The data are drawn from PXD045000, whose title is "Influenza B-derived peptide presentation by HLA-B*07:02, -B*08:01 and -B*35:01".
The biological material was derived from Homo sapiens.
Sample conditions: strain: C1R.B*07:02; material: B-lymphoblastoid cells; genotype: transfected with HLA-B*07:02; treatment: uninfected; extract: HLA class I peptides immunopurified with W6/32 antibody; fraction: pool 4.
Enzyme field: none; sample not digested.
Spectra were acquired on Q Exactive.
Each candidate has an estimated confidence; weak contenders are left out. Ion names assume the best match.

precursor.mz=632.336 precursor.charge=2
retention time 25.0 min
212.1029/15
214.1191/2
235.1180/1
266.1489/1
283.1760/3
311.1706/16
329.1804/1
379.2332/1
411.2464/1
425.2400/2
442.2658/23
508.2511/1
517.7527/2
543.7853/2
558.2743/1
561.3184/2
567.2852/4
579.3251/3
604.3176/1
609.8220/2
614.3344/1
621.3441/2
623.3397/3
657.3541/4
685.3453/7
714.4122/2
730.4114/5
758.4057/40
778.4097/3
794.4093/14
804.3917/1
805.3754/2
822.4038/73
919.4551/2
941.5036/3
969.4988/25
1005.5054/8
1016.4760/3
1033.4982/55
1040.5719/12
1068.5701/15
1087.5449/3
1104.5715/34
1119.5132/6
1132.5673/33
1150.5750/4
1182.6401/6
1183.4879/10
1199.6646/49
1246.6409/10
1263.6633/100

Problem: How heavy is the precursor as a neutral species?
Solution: A neutral mass of 1262.657 Da follows from (m/z − 1.00728) × 2.

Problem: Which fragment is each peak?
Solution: [(442.2658, "y4"), (579.3251, "y5 +H"), (685.3453, "b6"), (822.4038, "b7 +H"), (919.4551, "b8 +P"), (1033.4982, "b9 +N"), (1132.5673, "b10 +V"), (425.2400, "y4-NH3"), (621.3441, "b6-CH4SO"), (758.4057, "b7-CH4SO"), (804.3917, "b7-H2O"), (805.3754, "b7-NH3"), (969.4988, "b9-CH4SO"), (1016.4760, "b9-NH3"), (508.2511, "b9-H2O++"), (1068.5701, "b10-CH4SO"), (558.2743, "b10-NH3++"), (657.3541, "a6"), (794.4093, "a7"), (1005.5054, "a9"), (1104.5715, "a10"), (1263.6633, "precursor"), (311.1706, "internal PNV")]

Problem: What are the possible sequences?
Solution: APRNM(ox)VHPNVI
Confidence: 99%
Runners-up: nothing close

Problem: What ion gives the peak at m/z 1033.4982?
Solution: The peak at m/z 1033.4982 belongs to b9, i.e. the first 9 residues (APRNMVHPN), charge 1+.

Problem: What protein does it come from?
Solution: Sequestosome-1 (SQSTM1, Q13501), residues 117 to 127.

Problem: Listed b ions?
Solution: b6, b7, b8, b9 and b10.